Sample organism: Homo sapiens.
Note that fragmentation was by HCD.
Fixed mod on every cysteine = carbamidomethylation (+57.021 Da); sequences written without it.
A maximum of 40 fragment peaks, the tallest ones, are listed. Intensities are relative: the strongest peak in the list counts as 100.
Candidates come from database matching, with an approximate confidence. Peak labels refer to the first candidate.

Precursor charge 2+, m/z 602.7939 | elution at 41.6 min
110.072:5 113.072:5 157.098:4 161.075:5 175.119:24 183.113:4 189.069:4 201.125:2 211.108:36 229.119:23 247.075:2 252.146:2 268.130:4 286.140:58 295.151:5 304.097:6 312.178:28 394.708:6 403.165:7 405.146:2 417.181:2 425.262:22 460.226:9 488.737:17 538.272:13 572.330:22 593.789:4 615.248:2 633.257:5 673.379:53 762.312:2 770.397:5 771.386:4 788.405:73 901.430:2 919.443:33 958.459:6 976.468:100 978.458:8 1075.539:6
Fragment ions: 110.072 (Imm-H); 157.098 (internal VG); 161.075 (internal GM-CO); 175.119 (y1); 189.069 (internal GM); 201.125 (a2); 211.108 (b2-H2O); 229.119 (b2); 247.075 (internal MD); 268.130 (b3-H2O); 286.140 (b3); 295.151 (y2-NH3); 304.097 (internal GMD); 312.178 (y2); 394.708 (y6(2+)); 403.165 (internal VGMD); 405.146 (internal GMDT); 417.181 (b4); 425.262 (y3); 460.226 (y7(2+)); 488.737 (y8(2+)); 538.272 (y9(2+)); 572.330 (y4); 593.789 (parent-H2O(2+)); 615.248 (b6-H2O); 633.257 (b6); 673.379 (y5); 762.312 (b7-H2O); 770.397 (y6-H2O); 771.386 (y6-NH3); 788.405 (y6); 901.430 (y7-H2O); 919.443 (y7); 958.459 (y8-H2O); 976.468 (y8); 1075.539 (y9)
Peptide candidates:
1. (ac)-SVGMDTFIHR (prob. 99%)
Share of listed intensity explained: 97%
Protein match: Serine/threonine-protein kinase STK11 (STK11, Q15831)
Order not fixed by the main ion series: none